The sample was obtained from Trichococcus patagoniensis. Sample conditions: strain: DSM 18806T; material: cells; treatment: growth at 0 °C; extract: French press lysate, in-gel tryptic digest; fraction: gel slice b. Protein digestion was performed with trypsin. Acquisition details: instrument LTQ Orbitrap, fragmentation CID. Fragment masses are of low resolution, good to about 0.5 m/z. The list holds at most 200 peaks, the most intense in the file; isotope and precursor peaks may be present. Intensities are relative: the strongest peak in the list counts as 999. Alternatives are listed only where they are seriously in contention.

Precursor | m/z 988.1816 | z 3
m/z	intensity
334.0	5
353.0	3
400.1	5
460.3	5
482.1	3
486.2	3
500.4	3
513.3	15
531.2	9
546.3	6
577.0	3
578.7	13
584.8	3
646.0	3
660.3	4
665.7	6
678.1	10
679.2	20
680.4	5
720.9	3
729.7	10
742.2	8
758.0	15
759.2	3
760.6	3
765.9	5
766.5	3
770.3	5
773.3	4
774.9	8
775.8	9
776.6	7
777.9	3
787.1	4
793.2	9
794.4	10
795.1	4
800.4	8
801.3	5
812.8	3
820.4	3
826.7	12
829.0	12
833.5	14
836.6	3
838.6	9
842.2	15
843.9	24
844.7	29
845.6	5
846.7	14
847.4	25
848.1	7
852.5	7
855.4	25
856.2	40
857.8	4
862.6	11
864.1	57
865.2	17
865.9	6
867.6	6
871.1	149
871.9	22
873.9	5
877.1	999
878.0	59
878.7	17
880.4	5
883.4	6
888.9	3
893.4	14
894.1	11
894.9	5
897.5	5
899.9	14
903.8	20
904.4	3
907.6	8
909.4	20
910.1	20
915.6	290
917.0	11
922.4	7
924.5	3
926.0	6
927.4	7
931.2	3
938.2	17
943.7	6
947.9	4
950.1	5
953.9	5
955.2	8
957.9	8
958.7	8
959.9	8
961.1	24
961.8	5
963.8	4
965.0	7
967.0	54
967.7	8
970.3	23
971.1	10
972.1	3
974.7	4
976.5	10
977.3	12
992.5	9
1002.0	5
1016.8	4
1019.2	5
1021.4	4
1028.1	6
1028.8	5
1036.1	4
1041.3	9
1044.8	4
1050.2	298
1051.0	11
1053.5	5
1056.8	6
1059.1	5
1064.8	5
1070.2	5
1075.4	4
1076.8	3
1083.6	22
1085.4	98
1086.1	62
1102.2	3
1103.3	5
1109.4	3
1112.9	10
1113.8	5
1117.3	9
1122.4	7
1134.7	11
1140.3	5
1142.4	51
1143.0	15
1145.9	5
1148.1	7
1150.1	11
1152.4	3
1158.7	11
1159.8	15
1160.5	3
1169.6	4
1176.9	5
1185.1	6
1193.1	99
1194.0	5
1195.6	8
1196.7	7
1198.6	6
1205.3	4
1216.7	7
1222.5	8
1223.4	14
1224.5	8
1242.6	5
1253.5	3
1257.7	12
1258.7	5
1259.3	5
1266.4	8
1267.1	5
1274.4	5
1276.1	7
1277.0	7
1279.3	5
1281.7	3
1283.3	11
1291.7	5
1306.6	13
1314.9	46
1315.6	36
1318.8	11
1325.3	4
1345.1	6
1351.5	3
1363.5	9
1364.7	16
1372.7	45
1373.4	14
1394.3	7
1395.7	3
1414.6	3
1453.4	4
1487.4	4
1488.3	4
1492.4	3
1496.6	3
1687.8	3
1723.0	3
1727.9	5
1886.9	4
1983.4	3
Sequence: AFDPM[Oxidation]TNAPSEVSAAQLKELSLKIASLD [99%]
PTMs: oxidation on M5
Calculated monoisotopic mass: 2961.5005 Da
Error: +7.6 ppm
Explained intensity: 57%
Cleavages seen: 6 of 27
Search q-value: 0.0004
Organism: Trichococcus patagoniensis
Identified fragments: 679.2 = b6; 843.9 = y16²⁺; 847.4 = b8-NH3; 864.1 = b8; 865.2 = b8 M+1; 871.1 = y25-H2O³⁺ or b25-H2O³⁺; 877.1 = b25³⁺ or y25³⁺; 915.6 = y26³⁺; 1050.2 = y20²⁺ or b20-H2O²⁺; 1085.4 = y21²⁺; 1142.4 = y22²⁺; 1193.1 = y23²⁺; 1372.7 = y26²⁺